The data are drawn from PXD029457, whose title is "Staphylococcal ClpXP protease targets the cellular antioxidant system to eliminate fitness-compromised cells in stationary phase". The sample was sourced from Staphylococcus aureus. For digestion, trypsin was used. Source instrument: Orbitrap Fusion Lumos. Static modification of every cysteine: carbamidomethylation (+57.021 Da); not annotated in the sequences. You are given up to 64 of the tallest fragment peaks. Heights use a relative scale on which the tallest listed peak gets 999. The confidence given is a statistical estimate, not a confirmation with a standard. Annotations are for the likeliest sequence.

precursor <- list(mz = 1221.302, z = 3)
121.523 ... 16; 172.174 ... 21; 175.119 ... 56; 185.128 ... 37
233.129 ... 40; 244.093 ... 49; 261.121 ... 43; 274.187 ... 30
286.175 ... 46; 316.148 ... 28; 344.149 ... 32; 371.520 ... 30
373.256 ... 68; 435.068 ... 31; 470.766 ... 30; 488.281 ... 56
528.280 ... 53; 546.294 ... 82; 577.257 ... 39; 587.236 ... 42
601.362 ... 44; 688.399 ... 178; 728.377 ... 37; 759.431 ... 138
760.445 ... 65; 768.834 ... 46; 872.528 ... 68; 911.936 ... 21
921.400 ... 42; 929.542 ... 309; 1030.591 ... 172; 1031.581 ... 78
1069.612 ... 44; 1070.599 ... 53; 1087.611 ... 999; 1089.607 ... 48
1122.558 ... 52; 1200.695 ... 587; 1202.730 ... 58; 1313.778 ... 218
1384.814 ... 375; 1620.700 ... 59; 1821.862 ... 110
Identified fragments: y1 at 175.119 | y2 at 274.187 | y3 at 373.256 | y4 at 488.281 | y5 at 601.362 | y6 at 688.399 | y7 at 759.431 | y8 at 872.528 | y9 at 929.542 | y10 at 1030.591 | y11 at 1087.611 | y12 at 1200.695 | y13 at 1313.778 | y14 at 1384.814 | b2 at 185.128 | b3 at 286.175 | b5 at 546.294 | b10 at 1122.558 | b16 at 1821.862 | y11-H2O at 1069.612 | y11-NH3 at 1070.599 | b5-H2O at 528.280 | PY-CO internal at 233.129 | NE internal at 244.093 | PY internal at 261.121 | SLD internal at 316.148
Candidates, best first:
* IATPYPTYNTLDEVNELDDIAIIGTGLASLDVVR (99%)
Monoisotopic mass: 3660.8774 Da | Intensity explained: 85% | Observed mass: 3660.884 Da | Cleavage: one end was not made by the enzyme | Order taken from the database: I1-A2, P4-Y5, P6-T10, L11-E16, L17-I20